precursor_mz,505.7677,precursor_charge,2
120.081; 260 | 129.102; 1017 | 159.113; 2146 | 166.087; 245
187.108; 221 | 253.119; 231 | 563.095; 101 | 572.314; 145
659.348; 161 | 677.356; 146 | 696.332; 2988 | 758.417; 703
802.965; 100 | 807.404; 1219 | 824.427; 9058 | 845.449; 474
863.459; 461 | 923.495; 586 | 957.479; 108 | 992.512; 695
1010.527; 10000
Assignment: SVKGRTESF (near certain, 99%)
PTMs: none; Chemical formula: C43H71N13O15; Error: +1.6 ppm; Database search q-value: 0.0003; Organism: Homo sapiens; Neutral mass: 1009.521 Da; Residues whose order the peaks leave open: G4-E7
Peak identities:
166.087,y(1) +F
253.119,y(2) +S
696.332,y(6)
824.427,y(7) +K
923.495,y(8) +V
187.108,b(2) +SV
758.417,b(7)
845.449,b(8) +S
807.404,y(7)-NH3
159.113,a(2)
1010.527,parent
120.081,imm. F

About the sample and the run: The sample was sourced from Homo sapiens. The sample: material: primary tumor tissue (large intestine); clinical group: colorectal adenocarcinoma; extract: HLA class I peptides (W6/32 immunoprecipitation). The experiment did not involve protease digestion of the sample. Analysis was carried out on Orbitrap Ascend.